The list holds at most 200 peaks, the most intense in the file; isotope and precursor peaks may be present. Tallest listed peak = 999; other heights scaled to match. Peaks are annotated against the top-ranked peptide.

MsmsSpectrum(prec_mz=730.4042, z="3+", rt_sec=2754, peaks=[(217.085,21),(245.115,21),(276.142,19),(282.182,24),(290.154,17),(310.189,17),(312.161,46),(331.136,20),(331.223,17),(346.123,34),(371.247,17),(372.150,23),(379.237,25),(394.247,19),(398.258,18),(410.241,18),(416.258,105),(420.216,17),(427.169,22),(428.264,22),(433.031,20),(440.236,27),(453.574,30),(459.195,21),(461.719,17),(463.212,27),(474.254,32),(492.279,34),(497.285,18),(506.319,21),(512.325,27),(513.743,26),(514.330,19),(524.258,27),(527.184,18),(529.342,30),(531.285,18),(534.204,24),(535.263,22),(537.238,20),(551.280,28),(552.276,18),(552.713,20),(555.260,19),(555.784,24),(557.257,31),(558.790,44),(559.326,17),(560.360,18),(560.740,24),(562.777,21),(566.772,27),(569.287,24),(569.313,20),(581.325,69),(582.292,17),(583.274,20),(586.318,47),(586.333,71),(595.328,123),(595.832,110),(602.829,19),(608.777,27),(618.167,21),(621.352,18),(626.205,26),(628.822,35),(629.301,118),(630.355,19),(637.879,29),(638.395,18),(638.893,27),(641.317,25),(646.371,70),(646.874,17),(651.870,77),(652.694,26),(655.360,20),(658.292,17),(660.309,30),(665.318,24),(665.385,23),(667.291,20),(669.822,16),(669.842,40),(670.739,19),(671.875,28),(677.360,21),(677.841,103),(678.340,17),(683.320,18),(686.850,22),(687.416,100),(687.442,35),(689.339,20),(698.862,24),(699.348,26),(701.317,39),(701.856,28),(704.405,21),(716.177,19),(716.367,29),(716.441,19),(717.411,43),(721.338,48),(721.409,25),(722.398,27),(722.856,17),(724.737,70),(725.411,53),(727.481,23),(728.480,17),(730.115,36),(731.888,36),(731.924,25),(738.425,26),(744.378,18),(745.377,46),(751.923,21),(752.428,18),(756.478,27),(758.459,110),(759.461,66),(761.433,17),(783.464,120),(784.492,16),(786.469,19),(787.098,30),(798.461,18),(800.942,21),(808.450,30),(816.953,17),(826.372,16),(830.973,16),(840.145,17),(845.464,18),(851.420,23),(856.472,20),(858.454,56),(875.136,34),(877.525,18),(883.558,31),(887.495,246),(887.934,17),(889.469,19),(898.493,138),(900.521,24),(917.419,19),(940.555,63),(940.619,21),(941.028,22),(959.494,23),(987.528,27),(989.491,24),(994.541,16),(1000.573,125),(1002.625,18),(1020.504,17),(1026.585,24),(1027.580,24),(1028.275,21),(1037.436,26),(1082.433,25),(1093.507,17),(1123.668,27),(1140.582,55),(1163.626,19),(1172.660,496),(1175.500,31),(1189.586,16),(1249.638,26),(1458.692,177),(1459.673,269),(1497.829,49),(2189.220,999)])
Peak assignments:
  416.258 y4+
  529.342 y5+
  687.416 y7+
  758.459 y8+
  887.495 y9+
  1000.573 y10+
  1163.626 y11+
  646.371 y12++
  474.254 b3+
  783.464 b6+
  898.493 b7+
  1026.585 b8+
  595.328 b9++
  651.870 b10++
  751.923 b12++
  512.325 y5-NH3+
  492.279 y10-NH3++
  586.318 b9-H2O++
  724.737 precursor-NH3+++
  2189.220 precursor+
  312.161 int. PVD
  595.832 b9++ 13C
  646.874 y12++ 13C
  752.428 b12++ 13C
  759.461 y8+ 13C
  1027.580 b8+ 13C
Top hit: [+57.0215]-RPYIPVDKYLEAGTLPTAK (uncertain)

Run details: Species: Arabidopsis thaliana. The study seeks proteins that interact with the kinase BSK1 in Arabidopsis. Recorded for this sample: material: seedlings; time: 10 days; extract: anti-GFP immunoprecipitation. The protease here was trypsin. Measured on timsTOF Pro (CID).